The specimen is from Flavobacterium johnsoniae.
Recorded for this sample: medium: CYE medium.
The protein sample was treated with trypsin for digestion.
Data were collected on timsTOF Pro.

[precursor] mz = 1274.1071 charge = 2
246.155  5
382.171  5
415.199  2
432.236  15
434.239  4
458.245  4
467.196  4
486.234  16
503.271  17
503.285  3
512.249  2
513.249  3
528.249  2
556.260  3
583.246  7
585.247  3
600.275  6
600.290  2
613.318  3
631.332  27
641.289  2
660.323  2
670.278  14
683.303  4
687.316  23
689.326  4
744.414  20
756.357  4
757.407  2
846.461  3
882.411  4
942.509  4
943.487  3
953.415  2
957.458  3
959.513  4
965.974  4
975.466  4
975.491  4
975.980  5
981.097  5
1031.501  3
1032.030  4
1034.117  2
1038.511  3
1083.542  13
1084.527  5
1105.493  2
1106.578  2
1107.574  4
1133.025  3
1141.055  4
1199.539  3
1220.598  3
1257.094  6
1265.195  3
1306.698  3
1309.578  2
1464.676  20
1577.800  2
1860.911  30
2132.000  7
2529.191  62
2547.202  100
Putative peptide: D(-h2o)GIFANSPWIDENFNTIQAWAR, good
Mods: dehydration on D1
Chemical formula: C117H163N31O34
Calculated monoisotopic mass: 2546.1979 Da
Mass error: +0.7 ppm
Explained intensity: 63%
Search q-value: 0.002
Neutral mass: 2546.200 Da
Peaks accounted for:
| m/z | ion |
|---|---|
| 246.16 | y2 |
| 432.24 | y3 |
| 503.27 | y4 |
| 631.33 | y5 |
| 744.41 | y6 |
| 959.51 | y8 |
| 1106.58 | y9 |
| 1220.60 | y10 |
| 1464.68 | y12 |
| 1577.80 | y13 |
| 1860.91 | y15 |
| 1031.50 | y17++ |
| 415.20 | b4 |
| 486.23 | b5 |
| 600.28 | b6 |
| 687.32 | b7 |
| 1083.54 | b10 |
| 965.97 | y16-NH3++ |
| 583.25 | b6-NH3 |
| 670.28 | b7-NH3 |
| 953.42 | b9-NH3 |
| 1309.58 | b12-H2O |
| 2547.20 | parent |
| 512.25 | int(PWID) |